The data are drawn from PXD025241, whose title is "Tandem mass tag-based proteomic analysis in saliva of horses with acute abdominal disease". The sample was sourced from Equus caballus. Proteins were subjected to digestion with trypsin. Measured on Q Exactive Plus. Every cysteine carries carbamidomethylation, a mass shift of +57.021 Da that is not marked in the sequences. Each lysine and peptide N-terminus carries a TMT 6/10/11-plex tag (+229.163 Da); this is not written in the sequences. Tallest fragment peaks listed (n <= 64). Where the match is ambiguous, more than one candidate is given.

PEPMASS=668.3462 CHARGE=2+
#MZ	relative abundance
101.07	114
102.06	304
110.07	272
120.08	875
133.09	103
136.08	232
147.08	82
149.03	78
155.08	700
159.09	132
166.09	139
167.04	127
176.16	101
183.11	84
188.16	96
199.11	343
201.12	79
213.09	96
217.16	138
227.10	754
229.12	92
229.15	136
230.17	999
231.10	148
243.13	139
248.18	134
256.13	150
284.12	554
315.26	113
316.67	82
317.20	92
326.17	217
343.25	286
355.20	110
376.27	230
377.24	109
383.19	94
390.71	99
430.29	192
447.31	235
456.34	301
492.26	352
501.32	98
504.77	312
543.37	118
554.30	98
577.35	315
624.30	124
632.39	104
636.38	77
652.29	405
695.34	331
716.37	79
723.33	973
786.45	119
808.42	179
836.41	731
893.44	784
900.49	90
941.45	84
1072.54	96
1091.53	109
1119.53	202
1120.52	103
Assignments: {"y2": 217.16, "b1": 377.24, "b2": 492.26, "b3": 652.29, "b4": 723.33, "b5": 836.41, "b6": 893.44, "b8": 1119.53, "a3": 624.30, "a4": 695.34, "a5": 808.42, "a8": 1091.53, "internal GPE": 284.12, "internal PEV": 326.17, "internal GPEV": 383.19, "E immonium": 102.06, "F immonium": 120.08, "cleaved tag": 230.17}
Proposed sequence: FDCALGPEVV
Certainty: firm
Close rivals: none in contention
Theoretical neutral mass: 1334.6743 Da
Explained intensity: 49%
Cleavages seen: 7 of 9
From protein: Polymeric immunoglobulin receptor (PIGR, A0A9L0T780)
Protein positions: 356-365
Order not fixed by the main ion series: P7-E8